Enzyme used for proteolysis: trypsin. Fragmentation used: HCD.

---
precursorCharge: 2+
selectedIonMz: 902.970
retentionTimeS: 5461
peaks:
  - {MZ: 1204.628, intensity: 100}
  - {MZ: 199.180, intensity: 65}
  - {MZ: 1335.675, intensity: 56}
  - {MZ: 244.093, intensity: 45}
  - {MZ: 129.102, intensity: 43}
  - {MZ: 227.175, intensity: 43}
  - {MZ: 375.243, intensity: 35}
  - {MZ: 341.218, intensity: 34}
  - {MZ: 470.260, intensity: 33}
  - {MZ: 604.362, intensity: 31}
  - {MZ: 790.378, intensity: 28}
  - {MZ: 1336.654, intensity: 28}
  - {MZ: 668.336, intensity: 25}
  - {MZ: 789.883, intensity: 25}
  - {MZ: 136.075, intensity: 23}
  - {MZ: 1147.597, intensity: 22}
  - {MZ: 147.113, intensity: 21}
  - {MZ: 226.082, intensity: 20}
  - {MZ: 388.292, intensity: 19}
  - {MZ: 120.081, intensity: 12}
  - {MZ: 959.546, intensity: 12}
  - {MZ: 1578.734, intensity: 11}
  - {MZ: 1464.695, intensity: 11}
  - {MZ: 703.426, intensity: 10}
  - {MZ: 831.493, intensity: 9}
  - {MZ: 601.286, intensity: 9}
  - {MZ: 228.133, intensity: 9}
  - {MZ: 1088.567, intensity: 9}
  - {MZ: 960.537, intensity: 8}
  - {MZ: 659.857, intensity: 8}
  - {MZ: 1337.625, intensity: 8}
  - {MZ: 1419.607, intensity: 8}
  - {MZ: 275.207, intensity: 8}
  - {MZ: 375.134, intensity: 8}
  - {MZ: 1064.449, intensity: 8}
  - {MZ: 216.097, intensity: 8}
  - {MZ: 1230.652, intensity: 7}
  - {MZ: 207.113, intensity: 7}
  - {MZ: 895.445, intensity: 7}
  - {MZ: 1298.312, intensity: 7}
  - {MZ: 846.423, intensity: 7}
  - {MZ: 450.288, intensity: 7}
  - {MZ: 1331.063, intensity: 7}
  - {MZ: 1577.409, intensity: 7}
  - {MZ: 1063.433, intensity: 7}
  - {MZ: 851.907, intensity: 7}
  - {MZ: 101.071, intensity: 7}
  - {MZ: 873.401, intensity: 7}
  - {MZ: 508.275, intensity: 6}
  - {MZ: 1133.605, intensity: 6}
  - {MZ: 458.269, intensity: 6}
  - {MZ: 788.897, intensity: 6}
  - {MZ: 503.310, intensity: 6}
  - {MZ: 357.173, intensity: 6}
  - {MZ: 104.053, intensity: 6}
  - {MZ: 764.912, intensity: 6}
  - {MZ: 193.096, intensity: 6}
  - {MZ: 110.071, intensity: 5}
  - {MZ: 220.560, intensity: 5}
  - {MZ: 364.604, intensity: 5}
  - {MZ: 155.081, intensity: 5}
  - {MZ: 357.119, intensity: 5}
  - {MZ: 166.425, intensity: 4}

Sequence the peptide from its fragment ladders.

Charge 2+ and m/z 902.970 put the neutral mass of the precursor at 1803.925 Da.

Series: y; read from: C-terminus; start: water plus a proton (19.018):
y1 147.113: +128.095 = K
y2 275.207: +128.094 = K
y3 388.292: +113.085 = L/I
y4 503.310: +115.018 = D
y5 604.362: +101.052 = T
y6 703.426: +99.064 = V
y7 831.493: +128.067 = Q
y8 959.546: +128.053 = Q
y10 1147.597: +188.051 = perhaps G + M (order unknown)
y11 1204.628: +57.031 = G
y12 1335.675: +131.047 = M
From: last y ion; to: whole peptide (MH+); difference: 469.26 = a gap that this step does not resolve

b fragments, read from the N-terminus, starting with one proton (1.007):
b2 227.175: +226.168 = tentatively L/I + L/I
b3 341.218: +114.043 = N
b4 470.260: +129.042 = E

The steps fix <226.168>NEMG<188.051>QQVTDLKK, where a mass stands for residues that they leave open. L is written for L/I.

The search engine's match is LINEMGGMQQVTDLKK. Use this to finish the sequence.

226.168 Da is LI, whose residues add up to 226.168.
188.051 Da is GM, whose residues add up to 188.062.
The peptide's calculated mass is 1803.922 Da.

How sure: 99%
Matched peaks:
Imm-Q	101.071
Imm-M	104.053
y1-H2O	129.102
y1	147.113
a2	199.180
internal NE-CO	216.097
internal NE-H2O	226.082
b2	227.175
internal IN	228.133
internal NE	244.093
y2	275.207
b3	341.218
internal NEM-H2O	357.119
internal INE	357.173
internal NEM	375.134
y3	388.292
b4	470.260
y4	503.310
y5	604.362
y12(2+)	668.336
y6	703.426
y14(2+)	789.883
y14(2+) iso1	790.378
y7	831.493
y15(2+)	846.423
y8	959.546
y10	1147.597
y11	1204.628
y12	1335.675
y13	1464.695
y14	1578.734